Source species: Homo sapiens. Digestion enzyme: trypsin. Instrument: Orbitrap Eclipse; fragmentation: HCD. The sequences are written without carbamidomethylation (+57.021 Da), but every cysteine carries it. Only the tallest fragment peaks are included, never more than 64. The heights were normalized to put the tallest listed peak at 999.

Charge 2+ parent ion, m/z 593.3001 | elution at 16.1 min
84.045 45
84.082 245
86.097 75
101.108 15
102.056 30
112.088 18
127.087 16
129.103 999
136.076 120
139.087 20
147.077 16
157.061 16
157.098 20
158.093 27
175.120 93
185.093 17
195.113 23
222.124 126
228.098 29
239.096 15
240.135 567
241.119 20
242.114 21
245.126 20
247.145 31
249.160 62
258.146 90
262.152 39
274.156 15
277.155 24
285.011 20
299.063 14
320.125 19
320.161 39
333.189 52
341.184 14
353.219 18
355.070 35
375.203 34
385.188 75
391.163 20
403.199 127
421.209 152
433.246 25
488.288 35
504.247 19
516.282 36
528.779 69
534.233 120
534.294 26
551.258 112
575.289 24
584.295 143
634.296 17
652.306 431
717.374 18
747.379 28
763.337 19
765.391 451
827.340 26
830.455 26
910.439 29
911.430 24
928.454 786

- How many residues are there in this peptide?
  Residue count: 9.

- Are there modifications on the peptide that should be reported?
  Yes. The peptide carries the following: dioxidation on W6.

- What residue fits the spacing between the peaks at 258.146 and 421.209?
  gap=163.063; residue=tyrosine (Y); residue mass=163.063

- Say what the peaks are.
  175.12 = y1 +R; 262.15 = y2 +S; 333.19 = y3 +A; 551.26 = y4 +W[+31.9898]; 652.31 = y5 +T; 765.39 = y6 +L; 928.45 = y7 +Y; 528.78 = y8(2+) +K; 258.15 = b2 +EK; 421.21 = b3 +Y; 534.29 = b4 +L; 158.09 = y1-NH3; 245.13 = y2-NH3; 534.23 = y4-NH3; 634.30 = y5-H2O; 747.38 = y6-H2O; 910.44 = y7-H2O; 911.43 = y7-NH3; 240.14 = b2-H2O; 241.12 = b2-NH3; 403.20 = b3-H2O; 516.28 = b4-H2O; 102.06 = a1; 584.30 = parent-H2O(2+); 249.16 = int YL-CO; 277.16 = int YL; 320.13 = int TW[+31.9898]; 391.16 = int TW[+31.9898]A; 504.25 = int LTW[+31.9898]A; 84.05 = imm. E-H2O; 84.08 = imm. K-NH3; 86.10 = imm. L/I; 101.11 = imm. K; 112.09 = imm. R-NH3; 136.08 = imm. Y

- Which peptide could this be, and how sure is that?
  EKYLTW[+31.9898]ASR
Confidence in the match: 0.90
Could also be: none

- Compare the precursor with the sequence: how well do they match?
  Calculation gives m/z 593.2986, hence an error of +2.6 ppm.